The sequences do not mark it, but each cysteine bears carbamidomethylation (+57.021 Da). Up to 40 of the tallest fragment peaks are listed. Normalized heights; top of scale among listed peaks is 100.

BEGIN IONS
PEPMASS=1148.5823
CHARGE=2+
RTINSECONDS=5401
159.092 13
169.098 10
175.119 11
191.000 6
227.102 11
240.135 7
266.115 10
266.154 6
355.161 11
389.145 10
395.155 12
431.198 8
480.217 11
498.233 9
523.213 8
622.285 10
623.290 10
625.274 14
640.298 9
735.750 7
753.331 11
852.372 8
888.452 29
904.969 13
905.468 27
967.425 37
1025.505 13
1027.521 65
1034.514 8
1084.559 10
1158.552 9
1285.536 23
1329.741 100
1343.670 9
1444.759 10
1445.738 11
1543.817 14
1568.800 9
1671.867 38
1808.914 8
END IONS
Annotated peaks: 1329.741 [y_13], 1671.867 [y_17], 967.425 [b_9], 905.468 [y_18++ 13C], 1543.817 [y_15], 625.274 [b_5], 904.969 [y_18++], 159.092 [imm W], 175.119 [y_1], 753.331 [b_7], 389.145 [b_3], 1444.759 [y_14]
Suggested sequence: DSWVHGAVDPSSGTAVLLELSR, probability 0.90
Modifications: none | Chemical formula: C100H158N28O34 | Calculated mass: 2295.1495 Da | Mass error: +0.2 ppm | Bond coverage: 7 of 21 | Neutral mass: 2295.150 Da | Residues whose order the peaks leave open: D1-W3, G6-A7, P10-S21

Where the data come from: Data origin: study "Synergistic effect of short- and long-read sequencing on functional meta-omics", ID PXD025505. For digestion, trypsin was used. MS/MS acquired on Q Exactive HF.